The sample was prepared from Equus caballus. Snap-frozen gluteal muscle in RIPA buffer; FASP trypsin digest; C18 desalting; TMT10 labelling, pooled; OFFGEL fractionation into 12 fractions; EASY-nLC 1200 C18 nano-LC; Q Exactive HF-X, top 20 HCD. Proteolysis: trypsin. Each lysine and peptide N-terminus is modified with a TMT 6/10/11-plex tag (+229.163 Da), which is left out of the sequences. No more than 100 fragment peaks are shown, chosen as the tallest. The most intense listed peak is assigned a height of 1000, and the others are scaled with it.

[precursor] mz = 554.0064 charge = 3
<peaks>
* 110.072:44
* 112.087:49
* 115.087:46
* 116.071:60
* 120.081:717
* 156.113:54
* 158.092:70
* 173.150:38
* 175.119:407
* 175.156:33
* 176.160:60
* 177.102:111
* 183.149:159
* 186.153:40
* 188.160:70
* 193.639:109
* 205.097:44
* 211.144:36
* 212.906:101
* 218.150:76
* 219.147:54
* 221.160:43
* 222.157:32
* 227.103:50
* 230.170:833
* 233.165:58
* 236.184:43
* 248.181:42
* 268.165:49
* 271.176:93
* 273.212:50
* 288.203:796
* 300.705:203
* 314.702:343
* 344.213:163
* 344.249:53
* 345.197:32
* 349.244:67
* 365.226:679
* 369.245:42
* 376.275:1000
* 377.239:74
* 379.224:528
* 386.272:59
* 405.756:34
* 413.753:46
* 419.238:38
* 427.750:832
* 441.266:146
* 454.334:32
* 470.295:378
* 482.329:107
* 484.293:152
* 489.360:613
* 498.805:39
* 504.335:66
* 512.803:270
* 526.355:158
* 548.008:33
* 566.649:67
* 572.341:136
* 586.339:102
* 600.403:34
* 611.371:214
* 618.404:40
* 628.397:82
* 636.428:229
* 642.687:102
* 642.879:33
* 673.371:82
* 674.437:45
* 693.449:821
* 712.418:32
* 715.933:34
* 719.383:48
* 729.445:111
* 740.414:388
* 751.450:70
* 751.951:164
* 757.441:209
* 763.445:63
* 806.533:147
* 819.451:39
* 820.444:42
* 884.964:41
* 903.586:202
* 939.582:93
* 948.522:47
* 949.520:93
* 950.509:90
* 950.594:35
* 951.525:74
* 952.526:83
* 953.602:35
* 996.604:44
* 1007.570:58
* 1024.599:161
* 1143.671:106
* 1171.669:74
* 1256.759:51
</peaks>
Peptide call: M[Oxidation]GIHGLLGFIK
How sure: highly likely, 95%
Molecular formula: C72[13C]8H132N16[15N]2O17S
Precursor error: +1.6 ppm
Explained intensity: 42%
Bond coverage: 5 of 10
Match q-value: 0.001
Taxon: Equus caballus
Precursor neutral mass: 1658.997 Da
Labelled peaks: y(1) at 376.275, cleaved tag at 230.170, b(6)^2 at 427.750, y(4) at 693.449, immonium F at 120.081, y(2) at 489.360, b(8)^2 at 512.803, y(3) at 636.428, b(7)-CH4SO at 903.586, b(8) at 1024.599, b(7)^2 at 484.293, y(5) at 806.533, a(9) at 1143.671, b(9)^2 at 586.339, b(9) at 1171.669, immonium H at 110.072, a(8) at 996.604, b(10)^2 at 642.879, p-H2O^3 at 548.008